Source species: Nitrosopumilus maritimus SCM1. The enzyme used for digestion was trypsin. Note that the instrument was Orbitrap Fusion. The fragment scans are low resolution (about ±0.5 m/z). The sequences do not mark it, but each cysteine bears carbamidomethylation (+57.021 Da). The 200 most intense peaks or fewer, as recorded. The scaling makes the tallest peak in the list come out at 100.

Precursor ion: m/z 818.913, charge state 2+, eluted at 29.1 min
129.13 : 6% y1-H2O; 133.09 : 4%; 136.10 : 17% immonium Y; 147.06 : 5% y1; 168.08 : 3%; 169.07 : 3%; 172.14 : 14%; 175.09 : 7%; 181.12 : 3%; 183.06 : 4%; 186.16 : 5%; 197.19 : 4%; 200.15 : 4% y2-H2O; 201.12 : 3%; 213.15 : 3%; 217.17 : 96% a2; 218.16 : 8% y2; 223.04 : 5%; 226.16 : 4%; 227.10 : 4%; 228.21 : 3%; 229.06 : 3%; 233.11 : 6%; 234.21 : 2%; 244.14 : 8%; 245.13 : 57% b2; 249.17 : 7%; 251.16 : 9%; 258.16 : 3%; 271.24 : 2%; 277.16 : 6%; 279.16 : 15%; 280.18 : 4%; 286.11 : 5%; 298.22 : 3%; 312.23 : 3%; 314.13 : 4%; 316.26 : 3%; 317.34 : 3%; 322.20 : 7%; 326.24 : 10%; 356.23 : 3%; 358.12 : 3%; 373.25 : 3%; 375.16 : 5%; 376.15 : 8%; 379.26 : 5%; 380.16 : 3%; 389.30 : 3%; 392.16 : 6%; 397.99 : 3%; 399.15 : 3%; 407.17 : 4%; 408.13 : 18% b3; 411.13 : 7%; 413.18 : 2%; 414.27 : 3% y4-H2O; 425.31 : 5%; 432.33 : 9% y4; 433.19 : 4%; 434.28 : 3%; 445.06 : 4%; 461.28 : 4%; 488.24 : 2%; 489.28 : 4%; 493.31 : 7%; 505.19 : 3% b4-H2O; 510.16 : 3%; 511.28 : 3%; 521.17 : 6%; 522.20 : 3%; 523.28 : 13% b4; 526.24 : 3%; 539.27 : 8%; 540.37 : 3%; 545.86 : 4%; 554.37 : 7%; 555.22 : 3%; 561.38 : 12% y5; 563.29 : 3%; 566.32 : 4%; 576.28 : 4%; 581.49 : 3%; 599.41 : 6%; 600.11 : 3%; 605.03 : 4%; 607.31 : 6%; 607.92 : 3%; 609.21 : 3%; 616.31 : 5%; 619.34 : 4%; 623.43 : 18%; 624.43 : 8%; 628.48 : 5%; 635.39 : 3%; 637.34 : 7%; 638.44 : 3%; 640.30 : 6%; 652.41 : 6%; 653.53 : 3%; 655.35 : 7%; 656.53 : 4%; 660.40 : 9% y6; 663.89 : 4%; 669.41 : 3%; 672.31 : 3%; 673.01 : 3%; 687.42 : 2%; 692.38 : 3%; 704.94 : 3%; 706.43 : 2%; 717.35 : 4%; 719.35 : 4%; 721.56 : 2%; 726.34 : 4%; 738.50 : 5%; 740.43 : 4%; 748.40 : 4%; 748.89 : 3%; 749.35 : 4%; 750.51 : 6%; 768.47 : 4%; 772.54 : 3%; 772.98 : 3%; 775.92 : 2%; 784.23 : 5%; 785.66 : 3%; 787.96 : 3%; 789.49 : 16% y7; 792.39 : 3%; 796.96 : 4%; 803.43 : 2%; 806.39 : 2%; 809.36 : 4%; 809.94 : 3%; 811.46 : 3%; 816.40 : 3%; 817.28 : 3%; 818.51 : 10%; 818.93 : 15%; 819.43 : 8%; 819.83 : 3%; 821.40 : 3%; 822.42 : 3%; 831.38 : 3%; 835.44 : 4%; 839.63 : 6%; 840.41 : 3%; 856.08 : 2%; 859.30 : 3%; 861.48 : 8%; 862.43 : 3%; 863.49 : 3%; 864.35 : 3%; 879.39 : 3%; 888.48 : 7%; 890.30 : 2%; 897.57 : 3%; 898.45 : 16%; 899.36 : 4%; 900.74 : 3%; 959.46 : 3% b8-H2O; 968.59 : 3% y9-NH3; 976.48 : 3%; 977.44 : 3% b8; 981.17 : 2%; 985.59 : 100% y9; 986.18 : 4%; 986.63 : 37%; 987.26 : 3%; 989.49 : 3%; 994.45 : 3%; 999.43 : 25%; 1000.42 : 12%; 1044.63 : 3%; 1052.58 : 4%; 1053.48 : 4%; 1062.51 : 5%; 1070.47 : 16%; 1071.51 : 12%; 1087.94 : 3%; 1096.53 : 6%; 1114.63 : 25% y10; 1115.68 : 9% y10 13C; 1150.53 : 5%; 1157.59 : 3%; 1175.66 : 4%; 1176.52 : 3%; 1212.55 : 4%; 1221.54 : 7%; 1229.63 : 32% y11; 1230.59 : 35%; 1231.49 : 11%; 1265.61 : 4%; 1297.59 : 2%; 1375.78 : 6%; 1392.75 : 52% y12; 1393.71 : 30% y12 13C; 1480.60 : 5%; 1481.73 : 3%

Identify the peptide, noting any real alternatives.
MIYDEPVEVETIAK [0.99]

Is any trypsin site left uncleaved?
Missed cleavages: none.

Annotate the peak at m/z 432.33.
m/z 432.33 is labelled y4, which refers to the last 4 residues (TIAK), charge 1+.